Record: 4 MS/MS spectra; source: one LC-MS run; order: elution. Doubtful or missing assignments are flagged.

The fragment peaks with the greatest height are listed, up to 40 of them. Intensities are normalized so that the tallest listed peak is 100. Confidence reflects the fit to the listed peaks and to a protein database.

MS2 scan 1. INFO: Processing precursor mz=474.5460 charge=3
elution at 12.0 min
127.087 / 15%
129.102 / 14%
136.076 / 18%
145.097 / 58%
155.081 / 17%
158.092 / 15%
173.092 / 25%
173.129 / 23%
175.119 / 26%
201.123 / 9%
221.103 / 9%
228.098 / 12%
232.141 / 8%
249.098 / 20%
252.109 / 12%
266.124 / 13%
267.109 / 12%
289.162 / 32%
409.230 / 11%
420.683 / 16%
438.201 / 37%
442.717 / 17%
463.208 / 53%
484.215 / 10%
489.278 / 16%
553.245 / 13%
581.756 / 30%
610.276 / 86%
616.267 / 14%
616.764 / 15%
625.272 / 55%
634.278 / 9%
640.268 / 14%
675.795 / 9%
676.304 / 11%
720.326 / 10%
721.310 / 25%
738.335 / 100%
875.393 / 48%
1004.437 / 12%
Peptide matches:
1. ATSGTEHQFC[+71.0371]GGR | 0.90
Protein's organism: Homo sapiens
Assignments: a2 145.097 | b2-18 155.081 | y1-17 158.092 | b2 173.092 | y1 175.119 | y2 232.141 | internal EH-18 249.098 | internal HQ 266.124 | internal EH 267.109 | y3 289.162 | y7^2+ 438.201 | y4 463.208 | y9^2+ 553.245 | y10^2+ 581.756 | y5 610.276 | y11-18^2+ 616.267 | y11-17^2+ 616.764 | y11^2+ 625.272 | y12^2+ 675.795 | y6-17 721.310 | y6 738.335 | y7 875.393 | y8 1004.437

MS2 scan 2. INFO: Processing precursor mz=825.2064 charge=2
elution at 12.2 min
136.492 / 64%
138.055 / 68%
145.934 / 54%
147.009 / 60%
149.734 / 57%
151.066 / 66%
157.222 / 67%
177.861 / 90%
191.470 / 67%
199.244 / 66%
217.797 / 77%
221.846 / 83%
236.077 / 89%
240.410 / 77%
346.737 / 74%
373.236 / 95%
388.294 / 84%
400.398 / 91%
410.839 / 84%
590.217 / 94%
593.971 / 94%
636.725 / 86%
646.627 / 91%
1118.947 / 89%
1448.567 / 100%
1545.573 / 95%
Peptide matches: no confident match

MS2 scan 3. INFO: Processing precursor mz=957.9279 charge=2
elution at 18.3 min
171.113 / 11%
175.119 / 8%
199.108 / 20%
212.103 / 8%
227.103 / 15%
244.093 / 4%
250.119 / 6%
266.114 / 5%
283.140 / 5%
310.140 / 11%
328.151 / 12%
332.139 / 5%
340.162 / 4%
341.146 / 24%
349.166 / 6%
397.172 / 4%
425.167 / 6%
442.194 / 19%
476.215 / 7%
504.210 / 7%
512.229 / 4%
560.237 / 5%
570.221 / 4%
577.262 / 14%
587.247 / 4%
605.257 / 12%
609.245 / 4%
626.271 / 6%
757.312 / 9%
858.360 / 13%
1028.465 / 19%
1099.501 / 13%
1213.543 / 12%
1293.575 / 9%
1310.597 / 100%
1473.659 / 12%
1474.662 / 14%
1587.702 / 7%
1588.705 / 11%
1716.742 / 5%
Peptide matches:
1. TPENYPNAGLTMNYC[+71.0371]R | 0.90
Protein's organism: Homo sapiens
Assignments: a2 171.113 | y1 175.119 | b2 199.108 | internal PN 212.103 | internal PE 227.103 | internal EN 244.093 | internal PNA 283.140 | b3-18 310.140 | b3 328.151 | y2-17 332.139 | internal PNAG 340.162 | internal PEN 341.146 | y2 349.166 | b4-17 425.167 | b4 442.194 | internal PENY 504.210 | y3 512.229 | a5 577.262 | b5-18 587.247 | b5 605.257 | y4-17 609.245 | y4 626.271 | y5 757.312 | y6 858.360 | y8 1028.465 | y9 1099.501 | y10 1213.543 | y11-17 1293.575 | y11 1310.597 | y12 1473.659 | y12 isotope 1474.662 | y13 1587.702 | y13 isotope 1588.705 | y14 1716.742

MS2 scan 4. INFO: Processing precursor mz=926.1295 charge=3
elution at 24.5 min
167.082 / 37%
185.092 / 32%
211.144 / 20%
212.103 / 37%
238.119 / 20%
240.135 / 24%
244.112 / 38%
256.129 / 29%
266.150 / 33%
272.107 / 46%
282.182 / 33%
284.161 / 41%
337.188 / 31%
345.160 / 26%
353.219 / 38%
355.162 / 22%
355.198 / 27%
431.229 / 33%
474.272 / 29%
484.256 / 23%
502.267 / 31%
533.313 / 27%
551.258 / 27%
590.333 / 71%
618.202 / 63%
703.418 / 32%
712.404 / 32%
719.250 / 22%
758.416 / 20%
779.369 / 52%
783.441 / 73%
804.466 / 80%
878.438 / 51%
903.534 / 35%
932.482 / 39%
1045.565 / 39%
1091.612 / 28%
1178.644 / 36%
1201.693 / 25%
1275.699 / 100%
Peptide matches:
1. APSVFPLAPC[+71.0371]C[+71.0371]GDTPSSTVTLGC[+71.0371]LVK | 0.90
Assignments: internal PS-18 167.082 | internal PS 185.092 | internal PL 211.144 | b3-18 238.119 | internal PC[+71.0371]-28 244.112 | b3 256.129 | internal PSV-18 266.150 | internal PC[+71.0371] 272.107 | internal PLA 282.182 | internal PSV 284.161 | b4-18 337.188 | internal LGC[+71.0371] 345.160 | b4 355.198 | internal PSVF 431.229 | a5 474.272 | b5-18 484.256 | b5 502.267 | y4 533.313 | y5 590.333 | internal PC[+71.0371]C[+71.0371]GD 618.202 | y6 703.418 | b7 712.404 | internal PC[+71.0371]C[+71.0371]GDT 719.250 | b8 783.441 | y7 804.466 | y8 903.534 | y10 1091.612 | y11 1178.644 | y12 1275.699

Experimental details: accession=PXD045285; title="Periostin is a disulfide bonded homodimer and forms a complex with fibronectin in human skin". Sample species: Homo sapiens. The sample: material: dermal fibroblasts; fraction: gel band 4; extract: silver-stained gel band, in-gel tryptic digest. Peptides were produced with trypsin as the protease. Fragmentation: HCD; instrument: Orbitrap Eclipse.